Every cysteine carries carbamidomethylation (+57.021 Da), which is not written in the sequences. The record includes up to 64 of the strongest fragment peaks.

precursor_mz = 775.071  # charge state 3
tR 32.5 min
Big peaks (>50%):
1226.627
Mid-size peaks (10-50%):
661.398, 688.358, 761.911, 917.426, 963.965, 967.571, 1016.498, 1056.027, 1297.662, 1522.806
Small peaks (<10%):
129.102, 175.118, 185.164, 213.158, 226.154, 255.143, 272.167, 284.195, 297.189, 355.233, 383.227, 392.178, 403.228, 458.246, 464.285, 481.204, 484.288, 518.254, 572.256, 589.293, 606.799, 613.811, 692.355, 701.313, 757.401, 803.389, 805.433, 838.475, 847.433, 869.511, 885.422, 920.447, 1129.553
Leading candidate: VIAISSDDPKAPLVNDVADVER (prob. 99%)
PTMs: none | Molecular formula: C100H167N27O36 | Calculated mass: 2322.2067 Da | Bonds covered: 15 of 21 | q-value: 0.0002 | From protein: inorganic diphosphatase (PPAR00522_LOCUS8667, A0A7S0YIG5) | Measured neutral mass: 2322.191 Da | Residues the ladder does not order: V1-I2, S6-D8, P9-K10, P12-L13, V20-E21
Fragment matches: y1 (175.118), a2 (185.164), b2 (213.158), int. PK (226.154), b3 (284.195), int. PKA (297.189), y3 (403.228), y4 (518.254), y5-NH3 (572.256), y5 (589.293), y11 2+ (613.811), y6 (688.358), y14 2+ (761.911), y7 (803.389), y8 (917.426), y17 2+ (920.447), y18 2+ (963.965), y9 (1016.498), y20 2+ (1056.027), y11 (1226.627), y12 (1297.662), y14 (1522.806)

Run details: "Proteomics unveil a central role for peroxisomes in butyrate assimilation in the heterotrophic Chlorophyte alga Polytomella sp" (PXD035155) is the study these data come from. organism=Polytomella sp. SAG 198.80. Sample details: strain: SAG 198.80; material: cells; medium: HAP medium with acetate (1 gC/L); time: exponential growth phase. The peptides result from digestion with trypsin. Which instrument? Q Exactive HF.